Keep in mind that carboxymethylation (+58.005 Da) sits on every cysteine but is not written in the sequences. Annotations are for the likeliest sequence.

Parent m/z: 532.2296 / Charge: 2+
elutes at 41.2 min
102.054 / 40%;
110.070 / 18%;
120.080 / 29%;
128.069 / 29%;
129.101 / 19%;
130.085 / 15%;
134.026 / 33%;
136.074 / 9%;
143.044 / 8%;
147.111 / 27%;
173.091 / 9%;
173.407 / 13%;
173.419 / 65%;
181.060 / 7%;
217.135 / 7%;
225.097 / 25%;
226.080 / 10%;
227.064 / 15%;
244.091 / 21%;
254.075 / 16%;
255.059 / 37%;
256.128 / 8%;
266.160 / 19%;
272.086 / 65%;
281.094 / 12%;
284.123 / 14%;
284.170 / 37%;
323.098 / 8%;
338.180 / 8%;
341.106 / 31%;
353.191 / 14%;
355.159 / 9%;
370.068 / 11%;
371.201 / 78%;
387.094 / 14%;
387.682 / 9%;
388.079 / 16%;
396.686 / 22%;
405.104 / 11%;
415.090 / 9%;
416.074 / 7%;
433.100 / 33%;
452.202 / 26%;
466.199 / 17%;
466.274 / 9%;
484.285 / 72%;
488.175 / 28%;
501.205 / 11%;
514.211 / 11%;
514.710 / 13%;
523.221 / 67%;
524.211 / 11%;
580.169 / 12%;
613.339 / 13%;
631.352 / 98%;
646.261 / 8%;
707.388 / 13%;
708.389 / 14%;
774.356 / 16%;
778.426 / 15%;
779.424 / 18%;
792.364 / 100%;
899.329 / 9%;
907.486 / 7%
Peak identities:
- y(6), 792.364
- y(5), 631.352
- y(3), 371.201
- y(4), 484.285
- prec-H2O²⁺, 523.221
- b(2), 272.086
- E immonium, 102.054
- b(2)-NH3, 255.059
- y(2), 284.170
- b(3), 433.100
- F immonium, 120.080
- y(1), 147.111
- y(7)-H2O²⁺, 452.202
- int(SH), 225.097
- y(6)²⁺, 396.686
- a(2), 244.091
- y(1)-H2O, 129.101
- y(2)-H2O, 266.160
- H immonium, 110.070
- y(6)-H2O, 774.356
- b(2)-H2O, 254.075
- y(1)-NH3, 130.085
- y(3)-H2O, 353.191
- y(5)-H2O, 613.339
- b(4), 580.169
- a(3), 405.104
- b(7)-H2O, 899.329
- b(3)-H2O, 415.090
- y(4)-H2O, 466.274
- y(6)-H2O²⁺, 387.682
- b(1), 143.044
- int(LSH), 338.180
- b(3)-NH3, 416.074
Putative peptide: [+27.9949]-NECFLSHK
Certainty: 85%
Also possible: nothing close
Mods: formylation on the N-terminus | Formula: C45H66N12O16S | Precursor mass error: +0.6 ppm | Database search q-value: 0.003 | From protein: Albumin (ALB, P02769) | Position in protein: 123-130 | Organism: Bos taurus | Measured neutral mass: 1062.445 Da | Order not fixed by the main ion series: none

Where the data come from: organism=Homo sapiens. Experimental condition: strain: adipose-derived mesenchymal stromal cells; material: conditioned medium; treatment: none (resting); extract: proteins retained on 3 kDa filter. Proteins were subjected to digestion with trypsin. The mass spectrometer used for acquisition was Orbitrap Fusion.